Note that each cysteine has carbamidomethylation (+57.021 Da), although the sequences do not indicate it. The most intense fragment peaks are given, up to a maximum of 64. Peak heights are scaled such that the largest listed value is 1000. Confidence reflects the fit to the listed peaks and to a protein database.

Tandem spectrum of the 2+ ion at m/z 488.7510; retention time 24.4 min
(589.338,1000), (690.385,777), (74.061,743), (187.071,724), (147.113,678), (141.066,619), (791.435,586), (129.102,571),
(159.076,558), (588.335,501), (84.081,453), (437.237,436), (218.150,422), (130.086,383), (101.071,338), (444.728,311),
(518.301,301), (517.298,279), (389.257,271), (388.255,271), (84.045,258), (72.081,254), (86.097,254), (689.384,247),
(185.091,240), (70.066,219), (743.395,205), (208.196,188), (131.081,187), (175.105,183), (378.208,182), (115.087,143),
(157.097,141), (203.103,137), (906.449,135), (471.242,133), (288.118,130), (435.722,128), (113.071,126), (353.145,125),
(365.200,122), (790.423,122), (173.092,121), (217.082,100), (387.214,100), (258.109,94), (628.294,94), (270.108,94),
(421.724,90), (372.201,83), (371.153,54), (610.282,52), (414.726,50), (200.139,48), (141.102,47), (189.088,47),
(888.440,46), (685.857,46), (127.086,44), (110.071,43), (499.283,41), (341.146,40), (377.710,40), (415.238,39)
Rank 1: ADTTAEGLAK
P(correct): 99%
Not ruled out: none close
Modifications: none | Elemental formula: C40H69N11O17 | Precursor mass error: +0.2 ppm | Intensity explained: 45% | Bond coverage: 7 of 9 | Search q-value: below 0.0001 | Protein: Probable acetyl-CoA acetyltransferase (RAM_08015, A0A9R0U702) | Measured neutral mass: 975.487 Da
Peak labels:
ion	m/z
imm T	74.061
imm E-H2O	84.045
imm K-NH3	84.081
imm L/I	86.097
y(1)-H2O	129.102
y(1)-NH3	130.086
y(1)	147.113
a(2)	159.076
b(2)	187.071
y(2)-H2O	200.139
y(2)	218.150
int(AEG)	258.109
b(3)-H2O	270.108
b(3)	288.118
b(4)-H2O	371.153
y(4)	388.255
y(5)-H2O	499.283
y(5)	517.298
y(6)	588.335
y(7)	689.384
y(8)	790.423

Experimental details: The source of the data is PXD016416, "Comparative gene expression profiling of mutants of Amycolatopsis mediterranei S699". organism=Amycolatopsis mediterranei S699. Sample conditions: material: cells. Cleaved with trypsin. Mass spectrometer: Q Exactive.